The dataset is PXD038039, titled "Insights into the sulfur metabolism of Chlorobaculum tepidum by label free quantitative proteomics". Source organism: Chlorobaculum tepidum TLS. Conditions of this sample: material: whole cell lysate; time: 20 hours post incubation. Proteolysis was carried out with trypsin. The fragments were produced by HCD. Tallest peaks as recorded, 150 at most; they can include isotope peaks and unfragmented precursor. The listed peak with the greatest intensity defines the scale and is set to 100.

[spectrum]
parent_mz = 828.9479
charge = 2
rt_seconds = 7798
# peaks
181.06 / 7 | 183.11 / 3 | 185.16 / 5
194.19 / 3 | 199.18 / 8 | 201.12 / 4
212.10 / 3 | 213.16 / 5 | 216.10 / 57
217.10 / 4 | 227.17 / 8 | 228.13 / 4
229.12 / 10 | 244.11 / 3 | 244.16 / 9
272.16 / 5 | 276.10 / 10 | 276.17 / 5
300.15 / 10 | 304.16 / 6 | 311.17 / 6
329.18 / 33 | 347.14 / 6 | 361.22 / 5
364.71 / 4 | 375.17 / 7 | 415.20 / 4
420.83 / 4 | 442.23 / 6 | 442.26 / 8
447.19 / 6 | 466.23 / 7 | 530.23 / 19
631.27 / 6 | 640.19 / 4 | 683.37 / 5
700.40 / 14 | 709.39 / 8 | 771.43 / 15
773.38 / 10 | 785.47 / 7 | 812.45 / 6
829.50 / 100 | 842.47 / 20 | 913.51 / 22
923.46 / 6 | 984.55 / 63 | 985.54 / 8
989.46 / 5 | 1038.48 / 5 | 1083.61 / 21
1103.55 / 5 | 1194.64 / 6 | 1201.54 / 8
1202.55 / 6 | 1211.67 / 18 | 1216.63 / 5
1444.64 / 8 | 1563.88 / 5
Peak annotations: 244.16 -> y2, 773.38 -> y7, 989.46 -> y9, 216.10 -> b2, 329.18 -> b3, 442.26 -> b4, 442.23 -> y4-CH4SO, 709.39 -> y7-CH4SO, 311.17 -> b3-H2O, 415.20 -> int(PGIM(ox)), 530.23 -> int(PGIM(ox)D), 217.10 -> b2 13C
Peptide: SQIIILDTPGIM(ox)DPK
ID confidence: 90%
Close rivals: none close
Mods: oxidation on M12
Mass error: +0.5 ppm
Matched intensity: 25%
Neutral mass: 1655.881 Da